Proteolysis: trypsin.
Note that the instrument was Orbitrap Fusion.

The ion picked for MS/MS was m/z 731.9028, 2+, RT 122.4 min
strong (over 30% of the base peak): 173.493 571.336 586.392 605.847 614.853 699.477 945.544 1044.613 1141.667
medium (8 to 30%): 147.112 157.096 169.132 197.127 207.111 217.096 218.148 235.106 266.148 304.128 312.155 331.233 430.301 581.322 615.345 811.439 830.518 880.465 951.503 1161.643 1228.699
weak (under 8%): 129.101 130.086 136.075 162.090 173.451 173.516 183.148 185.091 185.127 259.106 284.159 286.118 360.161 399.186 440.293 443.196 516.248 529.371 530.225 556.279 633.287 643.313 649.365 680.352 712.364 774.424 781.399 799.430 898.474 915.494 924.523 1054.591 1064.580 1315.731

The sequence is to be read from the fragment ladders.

At charge 2+, a precursor m/z of 731.9028 gives a neutral mass of 1461.791 Da.

y ions: C-terminus first, starting mass water plus a proton (19.018):
y1 147.112: +128.094 = K
y2 218.148: +71.036 = A
y3 331.233: +113.085 = L/I
y4 430.301: +99.068 = V
y5 529.371: +99.070 = V
y6 586.392: +57.021 = G
y7 699.477: +113.085 = L/I
y8 830.518: +131.041 = M
y9 945.544: +115.026 = D
y10 1044.613: +99.069 = V
y11 1141.667: +97.054 = P
y12 1228.699: +87.032 = S
y13 1315.731: +87.032 = S
Last y ion to MH+: 147.07 = F

The b-ion series, read from the N-terminus, with a start of 1.007 (one proton):
b2 235.106: +234.099 = a gap consistent with A + Y, or F + S, or H + P
b(n) 633.287: +398.181 = an open gap

This spectrum was matched to FSSPVDMLGVVLAK, which has a computed mass of 1461.790 Da. The masses do not tell L from I, so that choice is not read from the ladders.

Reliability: very high, 99%
Ions assigned:
129.10  y1-H2O
130.09  y1-NH3
147.11  y1
157.10  int GV
169.13  int PV-CO
185.09  int SP
185.13  int LA
197.13  int PV
207.11  a2
217.10  b2-H2O
218.15  y2
235.11  b2
266.15  int SPV-H2O
284.16  int SPV
304.13  b3-H2O
312.16  int PVD
331.23  y3
360.16  int DML
399.19  int SPVD
430.30  y4
443.20  int PVDM
529.37  y5
556.28  int PVDML
571.34  y11^2+
586.39  y6
605.85  y12-H2O^2+
614.85  y12^2+
633.29  b6
649.37  y13-H2O^2+
699.48  y7
830.52  y8
945.54  y9
1044.61  y10
1141.67  y11
1228.70  y12
1315.73  y13